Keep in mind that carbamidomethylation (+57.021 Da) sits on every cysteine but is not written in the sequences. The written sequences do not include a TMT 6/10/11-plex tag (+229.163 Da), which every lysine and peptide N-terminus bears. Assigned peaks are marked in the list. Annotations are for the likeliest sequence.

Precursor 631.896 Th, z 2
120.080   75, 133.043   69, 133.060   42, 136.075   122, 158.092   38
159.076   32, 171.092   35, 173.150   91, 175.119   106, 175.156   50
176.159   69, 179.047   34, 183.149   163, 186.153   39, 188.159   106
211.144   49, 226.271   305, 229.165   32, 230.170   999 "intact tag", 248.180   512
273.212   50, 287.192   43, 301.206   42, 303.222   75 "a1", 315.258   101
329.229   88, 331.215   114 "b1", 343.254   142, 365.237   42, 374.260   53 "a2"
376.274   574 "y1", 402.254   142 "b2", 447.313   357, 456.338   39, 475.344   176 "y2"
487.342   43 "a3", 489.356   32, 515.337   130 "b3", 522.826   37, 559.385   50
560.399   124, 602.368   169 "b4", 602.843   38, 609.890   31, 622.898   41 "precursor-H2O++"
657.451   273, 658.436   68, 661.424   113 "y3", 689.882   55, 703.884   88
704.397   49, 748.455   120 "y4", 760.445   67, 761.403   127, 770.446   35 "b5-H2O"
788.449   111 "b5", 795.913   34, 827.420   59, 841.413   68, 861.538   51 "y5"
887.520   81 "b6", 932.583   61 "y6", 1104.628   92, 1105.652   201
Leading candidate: TALSWVK - very high, 99%
Formula: C54[13C]8H101N11[15N]2O14; Bond coverage: 6 of 6; Protein match: Probable JmjC domain-containing histone demethylation protein 2C (JMJD1C, Q15652); Location: 1822-1828; Taxon: Homo sapiens; Precursor neutral mass: 1261.777 Da; Order taken from the database: none

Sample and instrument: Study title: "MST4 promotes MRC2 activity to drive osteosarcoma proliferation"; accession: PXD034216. The specimen is from Homo sapiens. Proteins were subjected to digestion with trypsin. Spectra were recorded on Orbitrap Fusion using HCD fragmentation.